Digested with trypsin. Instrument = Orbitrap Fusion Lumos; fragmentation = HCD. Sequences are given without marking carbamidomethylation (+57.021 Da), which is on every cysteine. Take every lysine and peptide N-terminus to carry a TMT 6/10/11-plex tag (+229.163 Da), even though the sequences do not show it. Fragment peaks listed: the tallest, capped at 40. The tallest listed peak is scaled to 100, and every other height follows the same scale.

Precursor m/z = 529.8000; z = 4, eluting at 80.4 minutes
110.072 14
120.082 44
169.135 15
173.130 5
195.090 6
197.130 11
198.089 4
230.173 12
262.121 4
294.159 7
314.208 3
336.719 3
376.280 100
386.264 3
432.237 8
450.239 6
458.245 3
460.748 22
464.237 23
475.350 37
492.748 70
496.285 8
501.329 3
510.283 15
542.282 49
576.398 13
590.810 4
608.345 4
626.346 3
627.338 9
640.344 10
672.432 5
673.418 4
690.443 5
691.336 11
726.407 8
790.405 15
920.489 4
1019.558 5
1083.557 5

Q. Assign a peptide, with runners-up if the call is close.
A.
#1 M(ox)GQEVHGVPVFNTVK - 99%

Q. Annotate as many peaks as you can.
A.
  110.072 Imm-H
  120.082 Imm-F
  169.135 internal VP-CO
  195.090 internal HG
  197.130 internal VP
  230.173 intact tag
  262.121 internal FN
  294.159 internal VHG
  336.719 y4-H2O^2+
  376.280 y1
  458.245 internal PVFN
  464.237 b6^2+
  475.350 y2
  492.748 b7^2+
  542.282 b8^2+
  576.398 y3
  590.810 b9^2+
  627.338 b4-CH4SO
  640.344 b10^2+
  672.432 y4-H2O
  673.418 y4-NH3
  690.443 y4
  691.336 b4
  726.407 b5-CH4SO
  790.405 b5
  920.489 b7-CH4SO
  1019.558 b8-CH4SO
  1083.557 b8